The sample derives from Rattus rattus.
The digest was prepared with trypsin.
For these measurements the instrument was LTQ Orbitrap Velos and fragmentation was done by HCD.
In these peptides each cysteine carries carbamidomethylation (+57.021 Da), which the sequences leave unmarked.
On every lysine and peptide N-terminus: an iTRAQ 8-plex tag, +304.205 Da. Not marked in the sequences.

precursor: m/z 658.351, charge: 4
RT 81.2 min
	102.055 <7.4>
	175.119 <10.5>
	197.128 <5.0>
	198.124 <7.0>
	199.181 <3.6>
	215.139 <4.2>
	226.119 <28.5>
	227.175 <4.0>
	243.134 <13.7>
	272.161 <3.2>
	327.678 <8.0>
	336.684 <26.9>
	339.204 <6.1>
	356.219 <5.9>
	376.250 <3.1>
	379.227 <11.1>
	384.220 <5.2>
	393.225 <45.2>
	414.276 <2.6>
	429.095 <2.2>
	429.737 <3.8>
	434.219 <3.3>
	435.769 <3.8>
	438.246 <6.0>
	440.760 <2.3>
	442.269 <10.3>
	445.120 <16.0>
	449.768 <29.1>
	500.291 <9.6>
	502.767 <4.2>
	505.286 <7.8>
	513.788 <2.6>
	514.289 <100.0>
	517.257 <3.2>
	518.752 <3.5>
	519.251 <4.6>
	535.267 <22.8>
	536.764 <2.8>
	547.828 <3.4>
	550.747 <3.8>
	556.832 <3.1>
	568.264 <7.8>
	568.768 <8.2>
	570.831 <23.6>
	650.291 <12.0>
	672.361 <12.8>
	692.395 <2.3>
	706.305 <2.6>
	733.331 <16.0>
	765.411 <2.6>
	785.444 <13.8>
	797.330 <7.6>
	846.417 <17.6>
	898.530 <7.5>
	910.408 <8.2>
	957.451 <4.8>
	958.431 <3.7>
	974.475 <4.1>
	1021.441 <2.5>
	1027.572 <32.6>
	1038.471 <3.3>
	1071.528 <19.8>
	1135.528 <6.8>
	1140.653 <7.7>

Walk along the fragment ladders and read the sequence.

Precursor neutral mass is 2629.375 Da (m/z 658.351, charge state 4+).

From a start of water plus a proton (19.018), the y ions read from the C-terminal end:
y1 175.119: +156.101 = R
y3 434.219: +259.100 = a gap (could be C(+57.02) + V, or M + Q, in either order)
y4 535.267: +101.048 = T
y5 650.291: +115.024 = D
y6 797.330: +147.039 = M(+15.99)
y7 910.408: +113.078 = L/I
y8 1038.471: +128.063 = Q
y9 1135.528: +97.057 = P
Taking the last y ion from MH+ leaves 1494.85 = an open gap

With a proton (1.007) as the starting point, the b ladder from the N-terminus reads:
b1 442.269: +441.262 = H with the terminal +304.21
b3 672.361: +230.092 = a gap (could be E + T, or M + V, in either order)
b4 785.444: +113.083 = L/I
b5 898.530: +113.086 = L/I
b6 1027.572: +129.042 = E
b7 1140.653: +113.081 = L/I

Given the precursor mass, the b ion at 1140.653 and the y ion at 1135.528 break bonds that are 355.21 apart: an open gap

Result: H<gap 230.092>LLEL<gap 355.21>PQLM[+15.9949]DT<gap 259.100>R, incomplete where a mass is shown. L is written for L/I.

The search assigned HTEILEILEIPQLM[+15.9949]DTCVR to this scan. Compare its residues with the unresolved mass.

Gap 230.092 -> TE (230.090)
Gap 355.21 -> LEI (355.211)
Gap 259.100 -> C[+57.0215]V (259.099)
Calculated mass 2629.376 Da; observed 2629.375 Da.

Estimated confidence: 0.99
Marked peaks:
mz,ion
175.119,y1
434.219,y3
535.267,y4
650.291,y5
797.330,y6
910.408,y7
1038.471,y8
1135.528,y9
568.264,y9²⁺
442.269,b1
272.161,b2²⁺
672.361,b3
336.684,b3²⁺
785.444,b4
393.225,b4²⁺
898.530,b5
449.768,b5²⁺
1027.572,b6
514.289,b6²⁺
1140.653,b7
570.831,b7²⁺
517.257,y4-H2O
733.331,y6-CH4SO
846.417,y7-CH4SO
974.475,y8-CH4SO
1021.441,y8-NH3
1071.528,y9-CH4SO
327.678,b3-H2O²⁺
384.220,b4-H2O²⁺
440.760,b5-H2O²⁺
505.286,b6-H2O²⁺
414.276,a1
198.124,int PQ-CO
199.181,int IL-CO
215.139,int EI-CO
226.119,int PQ
227.175,int IL
243.134,int EI
339.204,int IPQ
356.219,int EIL
102.055,immonium E
568.768,y9²⁺ M+1